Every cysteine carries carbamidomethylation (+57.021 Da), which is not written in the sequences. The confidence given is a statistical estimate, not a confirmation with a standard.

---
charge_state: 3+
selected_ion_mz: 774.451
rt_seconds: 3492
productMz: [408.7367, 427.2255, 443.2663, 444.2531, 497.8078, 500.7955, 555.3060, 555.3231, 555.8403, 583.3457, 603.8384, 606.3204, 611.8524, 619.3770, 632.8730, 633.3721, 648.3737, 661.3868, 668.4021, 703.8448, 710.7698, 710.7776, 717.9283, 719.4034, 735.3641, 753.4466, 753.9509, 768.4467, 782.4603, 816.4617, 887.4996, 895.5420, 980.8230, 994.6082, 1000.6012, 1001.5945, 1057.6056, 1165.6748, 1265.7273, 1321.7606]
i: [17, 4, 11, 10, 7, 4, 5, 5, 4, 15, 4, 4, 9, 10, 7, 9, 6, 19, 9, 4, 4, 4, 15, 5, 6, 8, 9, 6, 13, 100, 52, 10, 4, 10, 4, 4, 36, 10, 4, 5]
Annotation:
443.2663	y4
606.3204	y5 +Y
719.4034	y6 +I
816.4617	y7 +P
408.7367	y7++
887.4996	y8 +A
444.2531	y8++
500.7955	y9++ +I
1057.6056	y10 +G
782.4603	b7
895.5420	b8 +L
994.6082	b9 +V
497.8078	b9++
1165.6748	b12 +GGG
583.3457	b12++
632.8730	b13++ +V
1321.7606	b14 +G
661.3868	b14++
717.9283	b15++ +I
753.4466	b16++ +A
768.4467	prec-H2O+++
633.3721	b13++ isotope
753.9509	b16++ isotope
Call: KFPNPVVLVGGGVGIAPIYPQAK
Confidence in the match: secure, 99%
Alternatives: none
Molecular formula: C111H177N27O27 | Calculated monoisotopic mass: 2320.3307 Da | Intensity explained: 81% | Backbone bonds with an ion: 11 of 22 | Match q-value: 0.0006 | Taxon: Candidatus Lokiarchaeum | Measured neutral mass: 2320.331 Da

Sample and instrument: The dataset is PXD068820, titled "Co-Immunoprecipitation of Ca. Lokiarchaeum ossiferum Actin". Source species: Candidatus Lokiarchaeum ossiferum. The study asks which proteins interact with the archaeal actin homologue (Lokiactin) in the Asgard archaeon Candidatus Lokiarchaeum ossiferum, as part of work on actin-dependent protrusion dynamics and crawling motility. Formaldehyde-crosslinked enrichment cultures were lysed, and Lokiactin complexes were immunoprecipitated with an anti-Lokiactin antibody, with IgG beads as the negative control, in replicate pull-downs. Conditions of this sample: material: formaldehyde-crosslinked cell lysate; treatment: anti-Lokiactin antibody pull-down; extract: immunoprecipitation, on-bead digest. The protein sample was treated with trypsin for digestion. Acquisition instrument: timsTOF HT.